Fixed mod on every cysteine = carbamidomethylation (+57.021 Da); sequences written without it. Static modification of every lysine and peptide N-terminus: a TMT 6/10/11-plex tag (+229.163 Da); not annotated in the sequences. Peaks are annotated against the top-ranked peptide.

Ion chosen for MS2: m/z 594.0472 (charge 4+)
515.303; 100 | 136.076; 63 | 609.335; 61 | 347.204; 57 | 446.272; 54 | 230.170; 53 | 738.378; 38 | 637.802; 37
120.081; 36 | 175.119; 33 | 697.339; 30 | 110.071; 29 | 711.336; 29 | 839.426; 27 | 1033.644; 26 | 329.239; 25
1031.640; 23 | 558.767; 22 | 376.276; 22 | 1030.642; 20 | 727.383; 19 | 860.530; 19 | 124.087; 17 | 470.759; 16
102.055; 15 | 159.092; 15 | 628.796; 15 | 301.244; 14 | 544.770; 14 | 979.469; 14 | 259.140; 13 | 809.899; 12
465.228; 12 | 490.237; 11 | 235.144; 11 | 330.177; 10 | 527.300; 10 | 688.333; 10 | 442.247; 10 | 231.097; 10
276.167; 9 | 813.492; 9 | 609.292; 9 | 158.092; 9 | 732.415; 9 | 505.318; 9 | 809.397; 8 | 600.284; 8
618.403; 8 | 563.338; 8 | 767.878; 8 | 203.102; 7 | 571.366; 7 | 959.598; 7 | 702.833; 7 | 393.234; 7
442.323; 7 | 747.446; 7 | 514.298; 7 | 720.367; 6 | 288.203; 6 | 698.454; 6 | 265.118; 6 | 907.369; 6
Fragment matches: {"515.303": "b3", "136.076": "Imm-Y", "609.335": "y5", "347.204": "y3", "446.272": "y4", "230.170": "tag ion", "738.378": "y6", "637.802": "b10++", "120.081": "Imm-F", "175.119": "y1", "110.071": "Imm-H", "711.336": "b11++", "839.426": "y7", "329.239": "b1", "558.767": "b8++", "727.383": "b5", "102.055": "Imm-E", "628.796": "b10-H2O++", "301.244": "a1", "979.469": "b7", "259.140": "y2-NH3", "809.899": "b13-H2O++ isotope", "490.237": "b7++", "330.177": "y3-NH3", "231.097": "internal TE", "276.167": "y2", "609.292": "b9++", "158.092": "y1-NH3", "809.397": "b13-H2O++", "600.284": "b9-H2O++", "767.878": "b12++", "203.102": "internal TE-CO", "720.367": "y6-H2O"}
Best hit: VADPDHDHTGFLTEYVATR
How sure: high
Mods: only the fixed ones
Molecular formula: C102[13C]4H158N27[15N]O34
Theoretical neutral mass: 2372.1600 Da
Error: -0.1 ppm
Cleavages seen: 15 of 18
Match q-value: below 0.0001
Protein: Mitogen-activated protein kinase 1 (Mapk1, P63086)
Taxon: Rattus norvegicus
Observed mass: 2372.160 Da
Order not fixed by the main ion series: A2-D3, P4-D5, H6-D7

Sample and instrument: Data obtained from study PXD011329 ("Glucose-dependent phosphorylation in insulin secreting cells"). This sample is of Rattus norvegicus origin. Conditions of this sample: strain: INS-1E; material: cell lysate; medium: Krebs-Ringer bicarbonate HEPES buffer; multiplexed conditions: high glucose 16.7 mM and low glucose 2.5 mM at 5, 30 and 60 min. Digested with trypsin. Acquisition instrument: LTQ Orbitrap Elite.